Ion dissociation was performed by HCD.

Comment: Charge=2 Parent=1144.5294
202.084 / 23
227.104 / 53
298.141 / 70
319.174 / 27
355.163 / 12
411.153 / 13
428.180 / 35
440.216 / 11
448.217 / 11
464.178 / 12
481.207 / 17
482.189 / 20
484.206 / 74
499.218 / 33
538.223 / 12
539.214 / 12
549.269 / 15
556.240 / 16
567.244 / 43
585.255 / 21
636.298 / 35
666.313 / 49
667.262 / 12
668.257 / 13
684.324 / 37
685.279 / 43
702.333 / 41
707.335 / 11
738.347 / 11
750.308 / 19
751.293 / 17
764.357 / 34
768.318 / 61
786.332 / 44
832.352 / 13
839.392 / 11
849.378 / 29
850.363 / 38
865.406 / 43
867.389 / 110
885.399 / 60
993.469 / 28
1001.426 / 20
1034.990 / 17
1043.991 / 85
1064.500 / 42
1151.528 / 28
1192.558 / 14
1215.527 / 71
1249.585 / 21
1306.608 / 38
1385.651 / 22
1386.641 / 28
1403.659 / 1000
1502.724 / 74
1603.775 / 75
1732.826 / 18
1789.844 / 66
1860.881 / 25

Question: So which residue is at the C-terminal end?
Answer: Residue: arginine (R).

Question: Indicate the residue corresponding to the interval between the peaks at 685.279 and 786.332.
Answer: The interval measures 101.053 and matches threonine (T), residue mass 101.048.

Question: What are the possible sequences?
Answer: SNPEAGETVPGGQAQTGASTESGR (0.99)

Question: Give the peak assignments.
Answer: 319.174 [y3]; 448.217 [y4]; 549.269 [y5]; 636.298 [y6]; 707.335 [y7]; 764.357 [y8]; 865.406 [y9]; 993.469 [y10]; 1064.500 [y11]; 1192.558 [y12]; 1249.585 [y13]; 1306.608 [y14]; 1403.659 [y15]; 702.333 [y15++]; 1502.724 [y16]; 1603.775 [y17]; 1732.826 [y18]; 1789.844 [y19]; 1860.881 [y20]; 1043.991 [y22++]; 202.084 [b2]; 428.180 [b4]; 499.218 [b5]; 556.240 [b6]; 685.279 [b7]; 786.332 [b8]; 885.399 [b9]; 1385.651 [y15-H2O]; 1386.641 [y15-NH3]; 1034.990 [y22-H2O++]; 411.153 [b4-NH3]; 481.207 [b5-H2O]; 482.189 [b5-NH3]; 538.223 [b6-H2O]; 539.214 [b6-NH3]; 668.257 [b7-NH3]; 768.318 [b8-H2O]; 867.389 [b9-H2O]; 227.104 [int. PE]; 298.141 [int. PEA]; 355.163 [int. PEAG]; 484.206 [int. PEAGE]; 585.255 [int. PEAGET]

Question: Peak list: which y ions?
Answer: y3, y4, y5, y6, y7, y8, y9, y10, y11, y12, y13, y14, y15, y16, y17, y18, y19, y20 and y22.